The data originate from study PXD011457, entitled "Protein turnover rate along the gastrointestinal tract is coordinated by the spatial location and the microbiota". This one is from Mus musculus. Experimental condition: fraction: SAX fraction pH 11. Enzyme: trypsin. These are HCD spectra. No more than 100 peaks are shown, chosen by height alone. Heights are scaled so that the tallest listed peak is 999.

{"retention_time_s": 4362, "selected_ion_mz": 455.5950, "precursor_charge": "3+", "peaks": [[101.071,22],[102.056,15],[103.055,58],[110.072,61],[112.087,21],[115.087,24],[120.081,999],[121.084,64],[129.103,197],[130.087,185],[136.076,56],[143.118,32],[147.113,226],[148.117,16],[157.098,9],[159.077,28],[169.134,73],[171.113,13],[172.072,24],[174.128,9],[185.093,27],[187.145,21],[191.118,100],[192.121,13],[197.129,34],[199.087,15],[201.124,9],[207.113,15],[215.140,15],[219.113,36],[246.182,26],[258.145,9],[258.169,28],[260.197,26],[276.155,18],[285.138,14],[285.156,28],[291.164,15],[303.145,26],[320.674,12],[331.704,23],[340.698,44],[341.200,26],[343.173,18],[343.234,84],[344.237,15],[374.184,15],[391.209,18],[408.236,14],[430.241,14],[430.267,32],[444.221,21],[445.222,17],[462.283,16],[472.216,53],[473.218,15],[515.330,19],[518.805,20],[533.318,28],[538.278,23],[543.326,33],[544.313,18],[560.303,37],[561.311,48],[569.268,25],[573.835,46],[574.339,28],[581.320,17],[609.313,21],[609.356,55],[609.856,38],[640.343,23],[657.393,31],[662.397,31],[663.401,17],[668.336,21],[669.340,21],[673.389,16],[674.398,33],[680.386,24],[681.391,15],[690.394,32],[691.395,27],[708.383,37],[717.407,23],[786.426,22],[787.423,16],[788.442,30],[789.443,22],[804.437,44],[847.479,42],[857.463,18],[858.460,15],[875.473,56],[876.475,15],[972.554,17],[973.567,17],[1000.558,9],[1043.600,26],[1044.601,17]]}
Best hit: FAYRAVLNSPVK (99%)
Modifications: none; Molecular formula: C64H101N17O16; Precursor mass error: +1.4 ppm; Cleavages seen: 10 of 11; Measured neutral mass: 1363.763 Da; Stretches of unproven order: Y3-R4
What each peak is: 147.113 is y1, 246.182 is y2, 343.234 is y3, 430.267 is y4, 544.313 is y5, 657.393 is y6, 573.835 is y10²⁺, 609.356 is y11²⁺, 219.113 is b2, 538.278 is b4, 609.313 is b5, 708.383 is b6, 560.303 is b10²⁺, 129.103 is y1-H2O, 130.087 is y1-NH3, 804.437 is b7-NH3, 191.118 is a2, 581.320 is a5, 680.386 is a6, 143.118 is int(AV-CO), 157.098 is int(SP-CO), 169.134 is int(PV-CO), 171.113 is int(AV), 185.093 is int(SP), 197.129 is int(PV), 391.209 is int(AYR), 112.087 is imm(R-NH3), 120.081 is imm(F), 136.076 is imm(Y), 121.084 is imm(F) iso1, 148.117 is y1 iso1, 192.121 is a2 iso1, 344.237 is y3 iso1, 574.339 is y10²⁺ iso1, 609.856 is y11²⁺ iso1, 681.391 is a6 iso1
Likely interfering peptide: DAREPVIGARYVQTLK, 4+, precursor 454.76. Ions: 260.197 is y2, 343.173 is b3, 472.216 is b4, 569.268 is b5, 668.336 is b6